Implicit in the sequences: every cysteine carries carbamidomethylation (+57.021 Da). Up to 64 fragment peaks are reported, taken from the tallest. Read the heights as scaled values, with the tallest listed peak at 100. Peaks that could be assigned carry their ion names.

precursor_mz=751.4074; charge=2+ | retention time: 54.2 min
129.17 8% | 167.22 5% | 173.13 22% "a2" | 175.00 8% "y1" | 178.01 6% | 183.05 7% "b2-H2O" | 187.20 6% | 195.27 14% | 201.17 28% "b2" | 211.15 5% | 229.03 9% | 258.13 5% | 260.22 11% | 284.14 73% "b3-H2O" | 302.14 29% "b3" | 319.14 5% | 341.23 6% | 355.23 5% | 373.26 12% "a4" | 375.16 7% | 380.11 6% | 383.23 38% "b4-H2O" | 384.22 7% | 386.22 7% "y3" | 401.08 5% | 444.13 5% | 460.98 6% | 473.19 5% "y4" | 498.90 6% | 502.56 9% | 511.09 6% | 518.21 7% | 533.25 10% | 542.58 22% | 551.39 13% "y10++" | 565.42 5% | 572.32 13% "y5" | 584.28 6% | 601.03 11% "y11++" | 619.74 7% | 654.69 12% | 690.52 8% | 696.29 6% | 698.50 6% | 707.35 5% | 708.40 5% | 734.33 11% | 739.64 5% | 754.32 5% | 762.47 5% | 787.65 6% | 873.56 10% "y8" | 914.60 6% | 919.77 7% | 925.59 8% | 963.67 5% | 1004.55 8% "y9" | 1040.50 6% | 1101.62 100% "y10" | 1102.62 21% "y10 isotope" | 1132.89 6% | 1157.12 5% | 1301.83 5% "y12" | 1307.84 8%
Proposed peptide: TVTVPMTTVVSNPR 0.99
Share of listed intensity explained: 56% | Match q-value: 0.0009 | Observed mass: 1500.800 Da | Order taken from the database: T1-V2, T7-V9, N12-P13

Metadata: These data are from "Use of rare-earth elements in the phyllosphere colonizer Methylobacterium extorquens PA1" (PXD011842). Species of origin: Methylorubrum extorquens PA1. The sample: strain: PA1; material: bacterial cells. Proteins were proteolysed with trypsin. Acquisition details: instrument Orbitrap Fusion, fragmentation HCD. Fragment m/z values are accurate only to about 0.5.